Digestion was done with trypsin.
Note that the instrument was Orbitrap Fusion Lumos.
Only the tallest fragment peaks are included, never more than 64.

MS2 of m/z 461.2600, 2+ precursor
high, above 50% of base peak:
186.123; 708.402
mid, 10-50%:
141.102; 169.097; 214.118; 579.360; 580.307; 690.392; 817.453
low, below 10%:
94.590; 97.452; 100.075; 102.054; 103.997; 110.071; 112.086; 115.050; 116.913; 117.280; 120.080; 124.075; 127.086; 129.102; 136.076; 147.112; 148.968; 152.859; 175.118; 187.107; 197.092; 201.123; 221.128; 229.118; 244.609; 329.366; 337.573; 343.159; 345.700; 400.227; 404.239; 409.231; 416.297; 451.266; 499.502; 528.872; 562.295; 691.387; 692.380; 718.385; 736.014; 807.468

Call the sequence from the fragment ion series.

Neutral precursor mass: 920.505 Da, from m/z 461.2600 at charge 2+.

Series: y; read from: C-terminus; start: water plus a proton (19.018):
y1 147.112: +128.094 = K
y3 416.297: +269.185 = a gap that fits L/I + R (order open)
y4 579.360: +163.063 = Y
y5 708.402: +129.042 = E
y6 807.468: +99.066 = V
From the last y ion up to MH+: 114.04 = N

b ladder, starting at 1.007 for a proton, read from the N-terminus:
b2 214.118: +213.111 = a gap that fits G + R, or N + V (order open)
b3 343.159: +129.041 = E

From these steps alone: NVEY[gap 269.185]K.

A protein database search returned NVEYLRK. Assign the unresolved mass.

LR weighs 269.185, for the gap of 269.185.
Calculated mass 920.508 Da; observed 920.505 Da.

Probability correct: 99%
Labelled peaks: 708.402 (y5+) | 186.123 (a2+) | 579.360 (y4+) | 690.392 (y5-H2O+) | 214.118 (b2+) | 345.700 (y5-H2O++) | 807.468 (y6+) | 416.297 (y3+) | 129.102 (y1-H2O+) | 147.112 (y1+) | 136.076 (immonium Y) | 343.159 (b3+) | 562.295 (int(EYLR)) | 102.054 (immonium E) | 404.239 (y6++) | 229.118 (int(VE)) | 197.092 (b2-NH3+) | 201.123 (int(VE-CO)) | 112.086 (immonium R-NH3)